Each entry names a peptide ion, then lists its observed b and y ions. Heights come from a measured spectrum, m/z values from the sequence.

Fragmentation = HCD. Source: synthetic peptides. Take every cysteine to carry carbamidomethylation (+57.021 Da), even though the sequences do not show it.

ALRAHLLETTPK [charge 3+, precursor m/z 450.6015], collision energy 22
[147.1128 0.04] "y1"
[244.1656 0.32] "y2"
[275.1664 0.43] "b5 2+"
[331.7085 1.00] "b6 2+"
[344.6974 0.07] "y6 2+"
[388.2505 0.50] "b7 2+"
[401.2395 0.29] "y7 2+"
[446.2609 0.21] "y4"
[452.7718 0.39] "b8 2+"
[503.2956 0.14] "b9 2+"
[549.3256 0.93] "b5"
[553.8195 0.14] "b10 2+"
[575.3035 0.79] "y5"
[583.3380 0.07] "y10 2+"
[662.4097 0.18] "b6"
[688.3876 0.82] "y6"
[801.4716 0.14] "y7"

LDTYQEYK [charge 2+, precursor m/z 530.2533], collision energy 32
[147.1128 0.13] "y1"
[229.1183 0.59] "b2"
[310.1761 0.34] "y2"
[330.1660 0.09] "b3"
[365.6740 0.03] "y5 2+"
[416.1978 0.04] "y6 2+"
[439.2187 0.18] "y3"
[493.2293 0.01] "b4"
[567.2773 0.31] "y4"
[730.3406 0.37] "y5"
[831.3883 1.00] "y6"
[946.4153 0.82] "y7"

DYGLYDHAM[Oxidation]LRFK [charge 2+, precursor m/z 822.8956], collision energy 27
[147.1128 0.05] "y1"
[279.0975 0.16] "b2"
[294.1812 0.04] "y2"
[336.1190 0.63] "b3"
[449.2031 0.39] "b4"
[450.2823 0.12] "y3"
[459.7525 0.17] "y7 2+"
[517.2660 0.04] "y8 2+"
[563.3664 0.05] "y4"
[598.7977 0.37] "y9 2+"
[612.2664 0.14] "b5"
[655.3397 0.08] "y10 2+"
[676.3086 0.15] "b11 2+"
[683.8505 0.58] "y11 2+"
[710.4018 0.07] "y5"
[727.2933 0.28] "b6"
[749.8428 0.19] "b12 2+"
[765.3821 1.00] "y12 2+"
[781.4389 0.25] "y6"
[864.3522 0.15] "b7"
[918.4978 0.66] "y7"
[935.3893 0.08] "b8"
[1033.5248 0.39] "y8"
[1196.5881 0.35] "y9"

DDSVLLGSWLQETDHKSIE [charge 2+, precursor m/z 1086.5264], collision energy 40
[148.0604 0.03] "y1"
[231.0612 0.59] "b2"
[261.1445 0.03] "y2"
[318.0932 1.00] "b3"
[417.1616 0.41] "b4"
[476.2715 0.15] "y4"
[530.2457 0.12] "b5"
[613.3304 0.24] "y5"
[643.3297 0.03] "b6"
[728.3574 0.05] "y6"
[829.4050 0.07] "y7"
[958.4476 0.03] "y8"
[1086.5062 0.03] "y9"
[1199.5902 0.03] "y10"

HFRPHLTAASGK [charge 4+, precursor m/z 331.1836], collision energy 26
[146.0868 0.04] "y3 2+"
[147.1128 0.26] "y1"
[181.6053 0.04] "y4 2+"
[204.1343 0.36] "y2"
[217.1239 0.01] "y5 2+"
[225.7873 0.04] "b5 3+"
[263.4820 0.02] "b6 3+"
[267.6477 0.01] "y6 2+"
[285.1346 0.04] "b2"
[291.1663 1.00] "y3"
[297.1646 0.13] "b7 3+"
[320.8436 0.03] "b8 3+"
[338.1773 0.90] "b5 2+"
[362.2034 0.39] "y4"
[392.5405 0.02] "b11 3+"
[394.7194 0.50] "b6 2+"
[433.2405 0.19] "y5"
[441.2357 0.03] "b3"
[445.2432 0.60] "b7 2+"
[480.7617 0.49] "b8 2+"
[516.2803 0.08] "b9 2+"
[534.2882 0.05] "y6"
[538.2885 0.06] "b4"
[675.3474 0.18] "b5"

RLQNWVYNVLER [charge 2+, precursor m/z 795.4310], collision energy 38
[175.1190 1.00] "y1"
[270.1924 0.04] "b2"
[304.1616 0.10] "y2"
[398.2510 0.06] "b3"
[399.2245 0.05] "b6 2+"
[417.2456 0.05] "y3"
[480.7561 0.02] "b7 2+"
[512.2939 0.08] "b4"
[516.3140 0.06] "y4"
[587.3118 0.04] "b9 2+"
[630.3569 0.07] "y5"
[698.3733 0.16] "b5"
[793.4203 0.19] "y6"
[797.4417 0.42] "b6"
[892.4887 0.17] "y7"
[960.5050 0.19] "b7"
[1074.5480 0.39] "b8"
[1078.5680 0.14] "y8"
[1173.6163 0.15] "b9"
[1192.6110 0.15] "y9"
[1286.7004 0.08] "b10"
[1320.6696 0.17] "y10"
[1415.7430 0.19] "b11"
[1433.7535 0.18] "y11"

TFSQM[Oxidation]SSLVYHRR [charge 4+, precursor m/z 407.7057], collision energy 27
[175.1190 0.16] "y1"
[234.6431 0.01] "y3 2+"
[249.1234 0.28] "b2"
[316.1748 0.14] "y4 2+"
[331.2201 0.01] "y2"
[336.1554 0.03] "b3"
[365.7090 0.32] "y5 2+"
[422.2510 0.68] "y6 2+"
[431.5558 0.03] "y10 3+"
[460.5665 0.03] "y11 3+"
[464.2140 0.12] "b4"
[465.7670 0.68] "y7 2+"
[468.2790 0.01] "y3"
[509.2831 1.00] "y8 2+"
[582.8008 0.25] "y9 2+"
[611.2494 0.04] "b5"
[631.3423 0.03] "y4"
[646.8300 0.03] "y10 2+"
[690.3461 0.02] "y11 2+"